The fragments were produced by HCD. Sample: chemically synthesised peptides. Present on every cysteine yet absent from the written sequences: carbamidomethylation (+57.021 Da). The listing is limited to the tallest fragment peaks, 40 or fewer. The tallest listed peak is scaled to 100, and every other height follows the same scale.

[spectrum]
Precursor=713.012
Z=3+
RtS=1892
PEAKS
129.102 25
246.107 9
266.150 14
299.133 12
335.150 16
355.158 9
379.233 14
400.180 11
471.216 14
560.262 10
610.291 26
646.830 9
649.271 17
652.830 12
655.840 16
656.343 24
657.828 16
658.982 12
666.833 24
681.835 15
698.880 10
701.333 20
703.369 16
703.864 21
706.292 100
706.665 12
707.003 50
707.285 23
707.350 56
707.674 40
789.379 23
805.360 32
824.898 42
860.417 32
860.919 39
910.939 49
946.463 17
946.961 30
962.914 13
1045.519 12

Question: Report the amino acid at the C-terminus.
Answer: Arginine (R).

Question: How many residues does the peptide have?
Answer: The peptide is 22 residues long.

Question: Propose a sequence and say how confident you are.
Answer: SGTATAASQGVCKLVGGAADCR
ID confidence: very strong

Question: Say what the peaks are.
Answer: b3 at 246.107, b4-H2O at 299.133, y2 at 335.150, b5-H2O at 400.180, b6-H2O at 471.216, b7 at 560.262, b13 2+ at 610.291, y6 at 649.271, b14-H2O 2+ at 657.828, b14 2+ at 666.833, y13 2+ at 681.835, y7 at 706.292, p-H2O 3+ at 707.003, y15 2+ at 789.379, y8 at 805.360, y16 2+ at 824.898, y17 2+ at 860.417, y17 2+ isotope at 860.919, y18 2+ at 910.939, y19 2+ at 946.463, y19 2+ isotope at 946.961

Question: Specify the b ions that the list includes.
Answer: b3, b7, b13 and b14.

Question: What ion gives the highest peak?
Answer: The peak at m/z 706.292 is assigned to y7, which represents the last 7 residues (GGAADCR), charge 1+.

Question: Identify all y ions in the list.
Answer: y2, y6, y7, y8, y13, y15, y16, y17, y18 and y19.

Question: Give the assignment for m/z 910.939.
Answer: m/z 910.939 is labelled y18 2+, which refers to the last 18 residues (TAASQGVCKLVGGAADCR), charge 2+.